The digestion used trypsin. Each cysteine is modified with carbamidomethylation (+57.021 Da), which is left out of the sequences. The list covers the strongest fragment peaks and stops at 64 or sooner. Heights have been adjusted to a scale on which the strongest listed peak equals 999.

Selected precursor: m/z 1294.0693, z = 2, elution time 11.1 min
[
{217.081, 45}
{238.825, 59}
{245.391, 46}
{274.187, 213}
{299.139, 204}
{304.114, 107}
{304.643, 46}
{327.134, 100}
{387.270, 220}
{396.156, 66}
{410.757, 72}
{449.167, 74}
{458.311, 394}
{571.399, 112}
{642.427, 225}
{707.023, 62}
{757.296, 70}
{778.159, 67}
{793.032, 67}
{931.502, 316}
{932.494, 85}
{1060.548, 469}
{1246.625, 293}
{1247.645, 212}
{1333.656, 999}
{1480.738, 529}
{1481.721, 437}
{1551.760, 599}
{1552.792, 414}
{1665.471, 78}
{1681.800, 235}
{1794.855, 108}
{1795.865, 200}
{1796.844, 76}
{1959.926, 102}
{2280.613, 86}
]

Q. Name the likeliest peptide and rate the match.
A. YYSESYNEAFSWECEALALVR (90%)

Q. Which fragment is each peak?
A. internal SE = 217.081 | y2 = 274.187 | a2 = 299.139 | internal SES = 304.114 | b2 = 327.134 | y3 = 387.270 | b3-H2O = 396.156 | y4 = 458.311 | y5 = 571.399 | y6 = 642.427 | y8 = 931.502 | y9 = 1060.548 | y10 = 1246.625 | y11 = 1333.656 | y12 = 1480.738 | y13 = 1551.760 | y15 = 1794.855 | y15 isotope = 1795.865

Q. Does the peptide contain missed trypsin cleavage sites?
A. No, none.